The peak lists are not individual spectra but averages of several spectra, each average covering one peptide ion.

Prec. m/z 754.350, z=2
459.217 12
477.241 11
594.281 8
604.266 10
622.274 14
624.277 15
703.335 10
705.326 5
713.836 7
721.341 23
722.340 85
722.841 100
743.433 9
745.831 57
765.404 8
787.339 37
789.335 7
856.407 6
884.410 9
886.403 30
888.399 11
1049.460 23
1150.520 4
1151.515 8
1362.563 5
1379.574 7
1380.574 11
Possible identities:
  KDNTYVYM[+15.9949]C[+57.0215]GLK (very high)
Mods: oxidation on M8 and carbamidomethylation on C9
Formula: C65H102N16O21S2
Calculated mass: 1506.6847 Da
Bond coverage: 7 of 11
Annotated peaks:
* 477.24 = y4
* 624.28 = y5
* 787.34 = y6
* 886.40 = y7
* 1049.46 = y8
* 1150.52 = y9
* 1379.57 = y11
* 459.22 = b4
* 622.27 = b5
* 721.34 = b6
* 884.41 = b7
* 1362.56 = y11-NH3
* 604.27 = b5-H2O
* 703.34 = b6-H2O
* 594.28 = a5
* 856.41 = a7
* 722.34 = parent-CH4SO 2+
* 745.83 = parent-NH3 2+
* 722.84 = parent-CH4SO 2+ M+1
* 1380.57 = y11 M+1

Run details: In terms of species, the sample is from Zea mays. Precursor fragmentation: CID.